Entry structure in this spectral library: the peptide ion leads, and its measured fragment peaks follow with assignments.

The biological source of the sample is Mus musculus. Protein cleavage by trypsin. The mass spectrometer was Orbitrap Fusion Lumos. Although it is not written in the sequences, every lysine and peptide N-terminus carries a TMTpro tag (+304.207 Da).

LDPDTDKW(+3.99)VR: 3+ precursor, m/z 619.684
m/z = 112.09, rel = 1, id = immonium R-NH3
m/z = 158.09, rel = 2, id = y1-NH3
m/z = 173.15, rel = 1
m/z = 175.12, rel = 20, id = y1
m/z = 179.17, rel = 2
m/z = 230.17, rel = 16
m/z = 232.18, rel = 4
m/z = 274.19, rel = 3, id = y2
m/z = 305.21, rel = 10, id = whole tag
m/z = 323.23, rel = 2
m/z = 362.23, rel = 1
m/z = 388.29, rel = 4
m/z = 390.30, rel = 5, id = a1
m/z = 404.28, rel = 1
m/z = 418.30, rel = 15, id = b1
m/z = 420.24, rel = 3
m/z = 448.28, rel = 2
m/z = 451.32, rel = 12
m/z = 461.34, rel = 2
m/z = 476.24, rel = 1
m/z = 491.28, rel = 2
m/z = 522.36, rel = 5
m/z = 532.32, rel = 3
m/z = 533.32, rel = 70, id = b2
m/z = 534.81, rel = 1
m/z = 538.35, rel = 2
m/z = 547.34, rel = 5
m/z = 593.39, rel = 3
m/z = 595.39, rel = 1, id = internal-KW(+3.99)-CO
m/z = 598.68, rel = 1
m/z = 604.36, rel = 5
m/z = 610.84, rel = 5
m/z = 621.43, rel = 2
m/z = 623.38, rel = 2, id = internal-KW(+3.99)
m/z = 635.44, rel = 3
m/z = 646.41, rel = 3
m/z = 651.34, rel = 2
m/z = 662.36, rel = 1
m/z = 689.41, rel = 3
m/z = 692.46, rel = 3
m/z = 697.40, rel = 2, id = b7++
m/z = 717.45, rel = 7
m/z = 735.42, rel = 2
m/z = 740.44, rel = 4
m/z = 745.40, rel = 14, id = b4
m/z = 750.39, rel = 3
m/z = 776.92, rel = 2
m/z = 788.48, rel = 8
m/z = 789.39, rel = 8
m/z = 819.56, rel = 2
m/z = 821.50, rel = 7
m/z = 827.96, rel = 2
m/z = 848.45, rel = 7
m/z = 888.53, rel = 1
m/z = 896.56, rel = 21, id = y4
m/z = 934.49, rel = 2
m/z = 934.59, rel = 3
m/z = 951.49, rel = 5
m/z = 961.48, rel = 8, id = b6
m/z = 1006.63, rel = 1
m/z = 1009.53, rel = 1
m/z = 1009.63, rel = 3
m/z = 1051.53, rel = 1
m/z = 1060.52, rel = 2
m/z = 1062.53, rel = 1
m/z = 1064.55, rel = 3
m/z = 1076.56, rel = 1
m/z = 1077.54, rel = 12
m/z = 1077.66, rel = 12
m/z = 1081.56, rel = 12
m/z = 1095.55, rel = 2
m/z = 1108.54, rel = 2
m/z = 1112.64, rel = 35, id = y6
m/z = 1146.56, rel = 2
m/z = 1149.56, rel = 1
m/z = 1151.57, rel = 3
m/z = 1163.58, rel = 7
m/z = 1164.58, rel = 15
m/z = 1195.59, rel = 2
m/z = 1238.68, rel = 100
m/z = 1284.62, rel = 2
m/z = 1307.69, rel = 3, id = y8-NH3
m/z = 1324.72, rel = 89, id = y8
m/z = 1439.74, rel = 7, id = y9
m/z = 1471.75, rel = 2
m/z = 1518.73, rel = 2
m/z = 1524.78, rel = 1
m/z = 1526.77, rel = 2
m/z = 1534.76, rel = 4
m/z = 1540.78, rel = 3
m/z = 1542.78, rel = 6
m/z = 1555.86, rel = 1, id = a8
m/z = 1568.77, rel = 1
m/z = 1570.75, rel = 1
m/z = 1583.85, rel = 3, id = b8
m/z = 1627.87, rel = 3
m/z = 1677.89, rel = 1
m/z = 1682.89, rel = 5
m/z = 1696.90, rel = 21
m/z = 1725.89, rel = 1
Match probability: 90%

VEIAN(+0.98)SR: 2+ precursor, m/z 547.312
m/z = 110.07, rel = 3
m/z = 112.09, rel = 1, id = immonium R-NH3
m/z = 116.07, rel = 1
m/z = 158.09, rel = 3, id = y1-NH3
m/z = 175.12, rel = 12, id = y1
m/z = 226.12, rel = 1
m/z = 230.17, rel = 6
m/z = 232.14, rel = 2
m/z = 232.18, rel = 1
m/z = 245.12, rel = 3, id = y2-NH3
m/z = 246.16, rel = 15
m/z = 262.15, rel = 100, id = y2
m/z = 262.17, rel = 1
m/z = 266.58, rel = 1
m/z = 305.21, rel = 8, id = whole tag
m/z = 321.21, rel = 1
m/z = 323.22, rel = 2
m/z = 331.17, rel = 3
m/z = 338.18, rel = 2
m/z = 339.21, rel = 2
m/z = 342.14, rel = 1
m/z = 355.27, rel = 1
m/z = 359.17, rel = 2, id = y3-H2O
m/z = 376.29, rel = 2, id = a1
m/z = 377.18, rel = 6, id = y3
m/z = 388.29, rel = 2
m/z = 404.28, rel = 7, id = b1
m/z = 409.83, rel = 1
m/z = 420.24, rel = 3
m/z = 433.27, rel = 4
m/z = 434.25, rel = 2
m/z = 451.32, rel = 5
m/z = 458.24, rel = 2
m/z = 505.33, rel = 1, id = a2
m/z = 515.82, rel = 1
m/z = 533.33, rel = 10, id = b2
m/z = 538.31, rel = 2, id = precursor-H2O++
m/z = 561.30, rel = 2, id = y5
m/z = 562.35, rel = 1
m/z = 605.39, rel = 1
m/z = 618.41, rel = 1, id = a3
m/z = 646.41, rel = 5, id = b3
m/z = 653.86, rel = 1
m/z = 661.46, rel = 5
m/z = 674.29, rel = 2
m/z = 677.42, rel = 2
m/z = 705.33, rel = 1
m/z = 717.45, rel = 4, id = b4
m/z = 735.46, rel = 2
m/z = 742.95, rel = 1
m/z = 832.47, rel = 20, id = b5
m/z = 848.37, rel = 3
m/z = 857.48, rel = 1
m/z = 865.46, rel = 1
m/z = 895.43, rel = 1
m/z = 903.51, rel = 3
m/z = 919.48, rel = 1
m/z = 921.47, rel = 1
m/z = 932.48, rel = 3
m/z = 932.58, rel = 2
m/z = 933.48, rel = 7
m/z = 933.58, rel = 5
m/z = 936.59, rel = 1
m/z = 939.40, rel = 1
m/z = 939.60, rel = 3
m/z = 967.49, rel = 1
Match probability: 99%

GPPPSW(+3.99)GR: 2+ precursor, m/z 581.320
m/z = 110.07, rel = 20
m/z = 112.09, rel = 5, id = immonium R-NH3
m/z = 120.08, rel = 3
m/z = 138.07, rel = 5
m/z = 146.06, rel = 3
m/z = 151.10, rel = 3
m/z = 155.08, rel = 3
m/z = 174.05, rel = 5
m/z = 175.12, rel = 27, id = y1
m/z = 213.07, rel = 3
m/z = 230.15, rel = 6
m/z = 230.17, rel = 24
m/z = 232.14, rel = 5, id = y2
m/z = 232.18, rel = 5
m/z = 245.56, rel = 3
m/z = 248.19, rel = 3
m/z = 255.13, rel = 6
m/z = 278.67, rel = 7
m/z = 294.69, rel = 6
m/z = 299.17, rel = 4
m/z = 305.21, rel = 25, id = whole tag
m/z = 321.21, rel = 5
m/z = 323.22, rel = 11
m/z = 334.24, rel = 4, id = a1
m/z = 339.18, rel = 4
m/z = 343.22, rel = 3
m/z = 348.26, rel = 5
m/z = 351.18, rel = 8
m/z = 362.24, rel = 48, id = b1
m/z = 370.15, rel = 9
m/z = 371.73, rel = 8
m/z = 376.25, rel = 3
m/z = 388.29, rel = 8
m/z = 388.71, rel = 5
m/z = 396.23, rel = 5
m/z = 404.28, rel = 3
m/z = 405.19, rel = 17, id = y3-NH3
m/z = 422.21, rel = 5, id = y3
m/z = 424.18, rel = 3
m/z = 434.25, rel = 4
m/z = 440.28, rel = 3
m/z = 442.27, rel = 4
m/z = 451.32, rel = 28
m/z = 453.22, rel = 7
m/z = 457.20, rel = 3
m/z = 459.29, rel = 10, id = b2
m/z = 468.28, rel = 10
m/z = 477.30, rel = 4
m/z = 480.79, rel = 4
m/z = 494.79, rel = 3
m/z = 503.80, rel = 4
m/z = 517.65, rel = 12
m/z = 517.85, rel = 4
m/z = 521.82, rel = 3
m/z = 528.35, rel = 4, id = a3
m/z = 533.97, rel = 3
m/z = 538.98, rel = 12
m/z = 539.31, rel = 4
m/z = 548.37, rel = 5
m/z = 549.30, rel = 7
m/z = 561.33, rel = 3
m/z = 563.80, rel = 3
m/z = 570.27, rel = 7
m/z = 588.38, rel = 7
m/z = 590.38, rel = 3
m/z = 594.32, rel = 4
m/z = 605.39, rel = 4
m/z = 606.30, rel = 6, id = y5
m/z = 621.39, rel = 3
m/z = 643.32, rel = 8
m/z = 677.36, rel = 4
m/z = 685.43, rel = 10
m/z = 686.32, rel = 7, id = y6-NH3
m/z = 703.35, rel = 7, id = y6
m/z = 727.90, rel = 3
m/z = 729.41, rel = 4
m/z = 740.37, rel = 7
m/z = 740.43, rel = 4, id = b5
m/z = 742.45, rel = 7
m/z = 757.45, rel = 12
m/z = 759.40, rel = 6
m/z = 767.39, rel = 4
m/z = 783.38, rel = 14, id = y7-NH3
m/z = 784.45, rel = 4
m/z = 800.40, rel = 33, id = y7
m/z = 857.43, rel = 10
m/z = 929.46, rel = 4
m/z = 930.49, rel = 6
m/z = 932.47, rel = 15
m/z = 946.48, rel = 3
m/z = 983.48, rel = 13
m/z = 985.41, rel = 5
m/z = 987.40, rel = 4
m/z = 987.50, rel = 7
m/z = 989.50, rel = 17
m/z = 1000.50, rel = 49
m/z = 1001.50, rel = 100
m/z = 1031.51, rel = 4
m/z = 1033.50, rel = 7
m/z = 1143.62, rel = 12
Match probability: 90%

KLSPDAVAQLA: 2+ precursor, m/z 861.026
m/z = 110.07, rel = 2
m/z = 136.08, rel = 2
m/z = 159.09, rel = 4
m/z = 175.12, rel = 7
m/z = 178.30, rel = 2
m/z = 183.08, rel = 2
m/z = 197.13, rel = 3
m/z = 200.10, rel = 10, id = internal-AQ
m/z = 203.14, rel = 6, id = y2
m/z = 225.12, rel = 3
m/z = 230.17, rel = 8
m/z = 233.18, rel = 4
m/z = 239.92, rel = 2
m/z = 242.15, rel = 2, id = internal-QL
m/z = 252.23, rel = 2
m/z = 260.77, rel = 2
m/z = 284.12, rel = 2, id = internal-PDA
m/z = 296.16, rel = 2
m/z = 299.17, rel = 2, id = internal-VAQ
m/z = 305.21, rel = 4, id = whole tag
m/z = 311.39, rel = 2
m/z = 313.19, rel = 10, id = y3-H2O
m/z = 314.07, rel = 2
m/z = 314.17, rel = 2, id = y3-NH3
m/z = 315.90, rel = 2
m/z = 319.08, rel = 2
m/z = 331.20, rel = 2, id = y3
m/z = 348.86, rel = 2
m/z = 369.26, rel = 3
m/z = 378.71, rel = 2
m/z = 404.28, rel = 3
m/z = 411.81, rel = 2
m/z = 425.80, rel = 4
m/z = 430.18, rel = 2
m/z = 451.32, rel = 6
m/z = 460.31, rel = 2
m/z = 508.89, rel = 2
m/z = 511.31, rel = 2
m/z = 526.36, rel = 4
m/z = 539.87, rel = 2
m/z = 574.86, rel = 4
m/z = 610.38, rel = 2
m/z = 659.91, rel = 2
m/z = 660.36, rel = 1
m/z = 675.40, rel = 3
m/z = 683.37, rel = 2
m/z = 706.42, rel = 2
m/z = 737.51, rel = 12, id = b1
m/z = 794.50, rel = 5
m/z = 802.50, rel = 3
m/z = 807.99, rel = 4, id = b10-NH3++
m/z = 833.76, rel = 6
m/z = 834.09, rel = 2
m/z = 839.42, rel = 9
m/z = 839.76, rel = 26
m/z = 840.09, rel = 15
m/z = 850.60, rel = 7, id = b2
m/z = 853.01, rel = 3
m/z = 919.62, rel = 2, id = b3-H2O
m/z = 926.98, rel = 2
m/z = 937.63, rel = 27, id = b3
m/z = 961.49, rel = 3
m/z = 967.40, rel = 6
m/z = 988.57, rel = 2
m/z = 992.58, rel = 3
m/z = 1149.71, rel = 84, id = b5
m/z = 1159.68, rel = 4
m/z = 1162.68, rel = 3
m/z = 1164.69, rel = 4
m/z = 1192.75, rel = 5, id = a6
m/z = 1213.56, rel = 3
m/z = 1220.75, rel = 78, id = b6
m/z = 1234.72, rel = 5
m/z = 1283.57, rel = 3
m/z = 1291.82, rel = 20, id = a7
m/z = 1319.82, rel = 100, id = b7
m/z = 1363.80, rel = 3
m/z = 1390.85, rel = 96, id = b8
m/z = 1407.88, rel = 29
m/z = 1475.87, rel = 3
m/z = 1478.89, rel = 2
m/z = 1490.92, rel = 19, id = a9
m/z = 1518.91, rel = 61, id = b9
m/z = 1560.91, rel = 5
m/z = 1561.86, rel = 3
m/z = 1563.92, rel = 3
m/z = 1564.72, rel = 5
m/z = 1632.00, rel = 4, id = b10
m/z = 1656.93, rel = 5
Match probability: 99%